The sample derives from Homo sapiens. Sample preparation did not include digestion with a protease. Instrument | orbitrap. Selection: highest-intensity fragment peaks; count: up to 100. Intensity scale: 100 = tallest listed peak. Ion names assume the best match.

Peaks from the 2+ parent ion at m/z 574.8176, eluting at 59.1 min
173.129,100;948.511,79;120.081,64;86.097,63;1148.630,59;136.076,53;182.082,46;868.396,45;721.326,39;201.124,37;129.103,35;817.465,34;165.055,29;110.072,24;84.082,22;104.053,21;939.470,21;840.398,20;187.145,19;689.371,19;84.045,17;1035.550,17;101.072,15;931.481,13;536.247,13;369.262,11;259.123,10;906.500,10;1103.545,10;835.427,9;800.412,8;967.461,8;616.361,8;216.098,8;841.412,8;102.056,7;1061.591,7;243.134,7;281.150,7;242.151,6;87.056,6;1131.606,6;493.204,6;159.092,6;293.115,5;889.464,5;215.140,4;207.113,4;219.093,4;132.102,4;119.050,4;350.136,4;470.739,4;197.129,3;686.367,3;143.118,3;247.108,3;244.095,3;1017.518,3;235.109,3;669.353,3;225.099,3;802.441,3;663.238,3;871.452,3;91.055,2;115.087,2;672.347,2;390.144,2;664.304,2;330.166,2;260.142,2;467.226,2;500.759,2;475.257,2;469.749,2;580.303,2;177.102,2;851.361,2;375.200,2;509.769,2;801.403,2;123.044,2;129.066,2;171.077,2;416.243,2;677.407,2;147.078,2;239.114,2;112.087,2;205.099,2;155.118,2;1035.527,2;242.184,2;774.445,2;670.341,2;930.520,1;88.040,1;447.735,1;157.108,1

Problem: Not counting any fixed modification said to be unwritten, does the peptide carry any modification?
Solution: None.

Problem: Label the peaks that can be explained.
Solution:
y1 +L: 132.102
y5: 689.371
y6 +K: 817.465
y7 +M: 948.511
y8 +L: 1061.591
b2 +SL: 201.124
b5 +MKR: 616.361
b6 +W: 802.441
b7 +S: 889.464
b8 +Q: 1017.518
y2-18: 242.151
y2-17: 243.134
y3-17: 330.166
y5-17: 672.347
y7-17: 931.481
b7-18: 871.452
b8-17^2: 500.759
a2: 173.129
a6: 774.445
p: 1148.630
internal-MKR: 416.243
immonium Q-17: 84.045
immonium K-17: 84.082
immonium L/I: 86.097
immonium Q: 101.072
immonium M: 104.053
immonium R-17: 112.087
immonium W: 159.092

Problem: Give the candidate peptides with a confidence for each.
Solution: SLMKRWSQL
Posterior probability: 99%

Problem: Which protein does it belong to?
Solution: Spectrin alpha chain, non-erythrocytic 1 (SPTAN1, Q13813), residues 2060 to 2068.

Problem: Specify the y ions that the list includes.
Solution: y1, y5, y6, y7 and y8.